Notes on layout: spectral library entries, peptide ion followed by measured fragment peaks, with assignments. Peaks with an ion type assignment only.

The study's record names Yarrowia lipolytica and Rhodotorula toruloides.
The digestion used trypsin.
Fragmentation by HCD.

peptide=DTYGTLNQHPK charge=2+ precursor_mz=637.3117
129.102: I = 11.8 y1-H2O+
136.075: I = 68.4 Y immonium
147.112: I = 10.5 y1+
189.087: I = 22.1 a2+
217.082: I = 21.5 b2+
244.165: I = 47.1 y2+
362.135: I = 18.9 b3-H2O+
381.224: I = 13.1 y3+
447.743: I = 12.1 y8++
509.283: I = 8.1 y4+
520.271: I = 18.3 y9-H2O++
520.763: I = 7.9 y9-NH3++
529.276: I = 60.2 y9++
606.297: I = 8.7 y5-NH3+
623.325: I = 36.2 y5+
628.310: I = 27.0 p-H2O++
628.802: I = 7.7 p-NH3++
736.410: I = 35.8 y6+
837.457: I = 30.5 y7+
876.466: I = 10.7 y8-H2O+
893.407: I = 7.7 b8+
894.478: I = 100.0 y8+
1030.457: I = 15.6 b9+
1057.541: I = 39.0 y9+
Confidence: 0.99

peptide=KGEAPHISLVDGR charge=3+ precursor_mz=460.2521
110.071: I = 28.1 H immonium
175.118: I = 8.0 y1+
232.140: I = 58.4 y2+
235.119: I = 7.7 int PH
302.147: I = 21.5 b6-NH3++
310.661: I = 43.1 b6++
347.168: I = 24.6 y3+
367.202: I = 6.5 b7++
386.204: I = 5.8 b4+
401.713: I = 10.2 b8-H2O++
410.720: I = 10.6 b8++
446.235: I = 18.8 y4+
448.751: I = 9.6 y8++
454.578: I = 40.6 p-NH3+++
458.255: I = 5.6 b9-H2O++
483.257: I = 13.9 b5+
497.279: I = 20.2 y9++
559.319: I = 21.8 y5+
603.288: I = 7.1 b6-NH3+
620.315: I = 48.3 b6+
625.827: I = 37.4 y12++
646.352: I = 100.0 y6+
759.435: I = 29.8 y7+
896.488: I = 7.1 y8+
Confidence: 0.99

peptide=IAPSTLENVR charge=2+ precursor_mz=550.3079
141.101: I = 1.7 int AP-CO
157.096: I = 8.1 int PS-CO
157.133: I = 12.8 a2+
167.081: I = 1.7 int PS-H2O
169.096: I = 2.0 int AP
175.118: I = 3.9 y1+
185.091: I = 9.9 int PS
185.127: I = 9.0 b2+
268.128: I = 5.2 int PST-H2O
286.139: I = 1.9 int PST
357.199: I = 5.7 y6-H2O++
388.229: I = 5.1 y3+
449.242: I = 6.4 y8-H2O++
458.247: I = 100.0 y8++
493.766: I = 5.8 y9++
517.272: I = 13.0 y4+
630.356: I = 16.7 y5+
713.394: I = 1.2 y6-H2O+
731.404: I = 32.5 y6+
800.423: I = 2.6 y7-H2O+
818.434: I = 43.2 y7+
897.475: I = 1.8 y8-H2O+
915.487: I = 42.0 y8+
986.524: I = 4.5 y9+
Confidence: 0.99